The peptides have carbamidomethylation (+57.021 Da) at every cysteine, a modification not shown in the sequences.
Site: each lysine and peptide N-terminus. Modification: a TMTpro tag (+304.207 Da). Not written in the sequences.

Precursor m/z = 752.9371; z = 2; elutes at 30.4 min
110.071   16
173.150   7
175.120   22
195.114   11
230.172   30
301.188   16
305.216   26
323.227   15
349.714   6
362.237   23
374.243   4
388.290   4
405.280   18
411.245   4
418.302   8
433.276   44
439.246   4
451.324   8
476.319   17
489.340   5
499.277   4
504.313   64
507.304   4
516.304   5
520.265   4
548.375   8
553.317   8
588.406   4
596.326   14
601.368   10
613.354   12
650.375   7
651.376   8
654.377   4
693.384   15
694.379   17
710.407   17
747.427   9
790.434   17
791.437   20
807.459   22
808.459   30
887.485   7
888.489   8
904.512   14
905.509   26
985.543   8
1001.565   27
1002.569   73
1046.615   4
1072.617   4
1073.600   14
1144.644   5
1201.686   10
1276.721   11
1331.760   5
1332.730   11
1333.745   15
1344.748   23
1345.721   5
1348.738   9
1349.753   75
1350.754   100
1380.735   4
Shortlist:
1. GAAPPPPPPMIR | high, 99%
Theoretical neutral mass: 1503.8556 Da
Mass error: +2.7 ppm
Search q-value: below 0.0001
From protein: WAS/WASL-interacting protein family member 2 (Wipf2, Q6PEV3)
Location: 322-333
Order not fixed by the main ion series: P9-I11
What each peak is: 175.120 -> y1, 305.216 -> whole tag, 362.237 -> b1, 405.280 -> a2, 433.276 -> b2, 476.319 -> a3, 499.277 -> y4-17, 504.313 -> b3, 516.304 -> y4, 520.265 -> int(PPPPM), 596.326 -> y5-17, 601.368 -> b4, 613.354 -> y5, 693.384 -> y6-17, 710.407 -> y6, 790.434 -> y7-17, 807.459 -> y7, 887.485 -> y8-17, 904.512 -> y8, 1001.565 -> y9

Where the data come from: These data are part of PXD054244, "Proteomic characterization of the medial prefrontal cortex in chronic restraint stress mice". The origin of the sample is Mus musculus. The sample: material: medial prefrontal cortex. Digestion: trypsin. The instrument used was Orbitrap Fusion Lumos.